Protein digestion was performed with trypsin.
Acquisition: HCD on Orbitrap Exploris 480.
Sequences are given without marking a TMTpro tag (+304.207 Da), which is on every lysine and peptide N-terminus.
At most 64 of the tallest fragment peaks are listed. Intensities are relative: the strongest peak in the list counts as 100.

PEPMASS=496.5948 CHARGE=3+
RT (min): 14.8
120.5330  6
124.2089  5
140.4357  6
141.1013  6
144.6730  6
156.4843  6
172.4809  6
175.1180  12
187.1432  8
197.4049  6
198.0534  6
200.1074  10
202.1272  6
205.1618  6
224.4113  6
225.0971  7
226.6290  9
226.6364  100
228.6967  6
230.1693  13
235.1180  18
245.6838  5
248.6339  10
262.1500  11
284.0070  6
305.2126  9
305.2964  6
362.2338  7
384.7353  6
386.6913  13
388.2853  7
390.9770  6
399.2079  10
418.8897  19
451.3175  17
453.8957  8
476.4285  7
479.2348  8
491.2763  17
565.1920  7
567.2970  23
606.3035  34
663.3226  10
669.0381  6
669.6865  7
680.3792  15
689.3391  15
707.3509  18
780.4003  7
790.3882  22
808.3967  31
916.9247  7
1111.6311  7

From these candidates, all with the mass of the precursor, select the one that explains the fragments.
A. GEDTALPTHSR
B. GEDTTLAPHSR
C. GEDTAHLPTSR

Option B: GEDTTLAPHSR. Ion matches (b and y): 8 for A, 12 for B and 6 for C.

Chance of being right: 99%
Interpreted peaks: y1 (175.12), y3 2+ (200.11), y4 2+ (248.63), y2 (262.15), whole tag (305.21), b1 (362.23), y3 (399.21), y4-NH3 (479.23), b2 (491.28), y5 (567.30), b3 (606.30), y6 (680.38), b4-H2O (689.34), b4 (707.35), a5 (780.40), b5-H2O (790.39), b5 (808.40)